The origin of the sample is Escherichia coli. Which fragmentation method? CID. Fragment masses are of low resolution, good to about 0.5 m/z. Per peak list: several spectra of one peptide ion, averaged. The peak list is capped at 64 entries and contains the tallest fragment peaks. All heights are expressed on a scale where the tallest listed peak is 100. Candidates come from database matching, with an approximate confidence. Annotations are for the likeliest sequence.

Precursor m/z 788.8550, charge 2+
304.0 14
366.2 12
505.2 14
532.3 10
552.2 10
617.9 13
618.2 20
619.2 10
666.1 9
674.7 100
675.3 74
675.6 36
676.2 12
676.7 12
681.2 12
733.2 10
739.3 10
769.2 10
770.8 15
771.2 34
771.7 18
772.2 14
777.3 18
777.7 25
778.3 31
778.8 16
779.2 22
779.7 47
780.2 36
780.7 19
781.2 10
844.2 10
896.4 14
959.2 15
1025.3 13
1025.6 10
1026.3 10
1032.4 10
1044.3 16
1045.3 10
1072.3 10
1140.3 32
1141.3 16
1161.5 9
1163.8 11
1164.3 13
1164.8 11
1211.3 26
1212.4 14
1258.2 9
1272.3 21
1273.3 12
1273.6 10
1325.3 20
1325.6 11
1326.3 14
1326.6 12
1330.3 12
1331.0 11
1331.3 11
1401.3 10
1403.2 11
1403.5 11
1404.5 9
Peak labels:
y4 505.2
y5 618.2
y6 733.2
y7 896.4
y8 1025.3
y9 1140.3
y10 1211.3
y11^2 674.7
y12^2 739.3
b3 366.2
b5 552.2
b6 681.2
b7 844.2
b8 959.2
b9 1072.3
precursor-H2O^2 779.7
y5 13C 619.2
y9 13C 1141.3
y10 13C 1212.4
Best candidate: VEHADEYDLWGSR
Estimated confidence: confident
Elemental formula: C69H97N19O24 | Theoretical neutral mass: 1575.6954 Da | Explained intensity: 35% | Bonds covered: 9 of 12 | Residues the ladder does not order: W10-R13